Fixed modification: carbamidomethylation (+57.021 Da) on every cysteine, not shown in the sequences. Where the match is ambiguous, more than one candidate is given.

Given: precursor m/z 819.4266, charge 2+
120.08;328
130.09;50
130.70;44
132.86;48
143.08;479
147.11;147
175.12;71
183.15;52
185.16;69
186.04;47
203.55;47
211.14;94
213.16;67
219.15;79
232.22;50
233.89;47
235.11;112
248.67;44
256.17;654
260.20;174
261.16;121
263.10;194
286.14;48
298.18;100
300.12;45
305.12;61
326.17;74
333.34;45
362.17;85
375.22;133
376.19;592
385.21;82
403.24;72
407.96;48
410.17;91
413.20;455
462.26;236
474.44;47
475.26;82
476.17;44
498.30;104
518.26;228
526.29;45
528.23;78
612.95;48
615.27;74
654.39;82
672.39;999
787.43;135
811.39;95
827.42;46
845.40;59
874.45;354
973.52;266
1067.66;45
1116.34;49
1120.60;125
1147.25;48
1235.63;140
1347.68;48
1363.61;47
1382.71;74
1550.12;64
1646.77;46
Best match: [Carbamyl]-VLFDFVSDPLSDLK, confident
Chemical formula: C76H116N16O24
Cleavages seen: 11 of 13
Residues whose order the peaks leave open: S7-D8, P9-L10
Ions assigned: 147.11 y1; 260.20 y2; 375.22 y3; 462.26 y4; 672.39 y6; 874.45 y8; 973.52 y9; 1120.60 y10; 143.08 b1; 256.17 b2; 403.24 b3; 518.26 b4; 130.09 y1-NH3; 654.39 y6-H2O; 385.21 y7-H2O++; 183.15 internal PL-CO; 211.14 internal PL; 235.11 internal FD-CO; 261.16 internal LF; 263.10 internal FD; 298.18 internal PLS; 300.12 internal SDP; 326.17 internal DPL; 362.17 internal DFV; 376.19 internal LFD; 410.17 internal FDF; 413.20 internal SDPL; 526.29 internal PLSDL; 120.08 imm. F

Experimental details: The sample material stems from Homo sapiens. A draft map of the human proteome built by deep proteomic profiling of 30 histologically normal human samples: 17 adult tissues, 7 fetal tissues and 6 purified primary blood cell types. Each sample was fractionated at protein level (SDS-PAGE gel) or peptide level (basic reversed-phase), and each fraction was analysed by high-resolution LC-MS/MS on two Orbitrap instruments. Recorded for this sample: clinical group: histologically normal; time: adult; material: monocytes; extract: basic reversed-phase peptide fractionation; method: basic reversed-phase fractionation, LTQ Orbitrap Elite; fraction: 03. Fragmentation: HCD.